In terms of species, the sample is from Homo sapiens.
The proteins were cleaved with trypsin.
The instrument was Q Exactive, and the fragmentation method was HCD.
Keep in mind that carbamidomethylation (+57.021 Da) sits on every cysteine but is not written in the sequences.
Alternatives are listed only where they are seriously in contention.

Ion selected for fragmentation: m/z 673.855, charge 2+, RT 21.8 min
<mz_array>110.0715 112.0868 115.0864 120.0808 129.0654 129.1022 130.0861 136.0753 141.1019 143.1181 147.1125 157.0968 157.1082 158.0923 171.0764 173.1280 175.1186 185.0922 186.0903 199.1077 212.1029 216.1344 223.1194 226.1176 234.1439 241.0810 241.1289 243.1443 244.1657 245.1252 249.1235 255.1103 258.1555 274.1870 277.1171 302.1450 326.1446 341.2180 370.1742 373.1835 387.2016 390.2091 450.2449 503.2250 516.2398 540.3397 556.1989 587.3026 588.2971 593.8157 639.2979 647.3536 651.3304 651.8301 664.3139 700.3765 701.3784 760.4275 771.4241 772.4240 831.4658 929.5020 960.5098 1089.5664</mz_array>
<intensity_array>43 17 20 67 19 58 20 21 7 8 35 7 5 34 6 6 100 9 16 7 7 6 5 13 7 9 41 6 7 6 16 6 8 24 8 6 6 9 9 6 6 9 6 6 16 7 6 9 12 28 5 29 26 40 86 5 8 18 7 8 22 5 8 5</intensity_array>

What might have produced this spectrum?
  TREEALSGLAGSR (secure)

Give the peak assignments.
175.1186 -> y1 | 390.2091 -> y4 | 760.4275 -> y8 | 831.4658 -> y9 | 960.5098 -> y10 | 258.1555 -> b2 | 387.2016 -> b3 | 516.2398 -> b4 | 157.1082 -> y1-H2O | 158.0923 -> y1-NH3 | 245.1252 -> y2-NH3 | 302.1450 -> y3-NH3 | 373.1835 -> y4-NH3 | 241.1289 -> b2-NH3 | 370.1742 -> b3-NH3 | 112.0868 -> immonium R-NH3

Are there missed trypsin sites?
n = 1; after R2.

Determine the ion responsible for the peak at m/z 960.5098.
m/z 960.5098 corresponds to y10, i.e. the last 10 residues (EALSGLAGSR), charge 1+.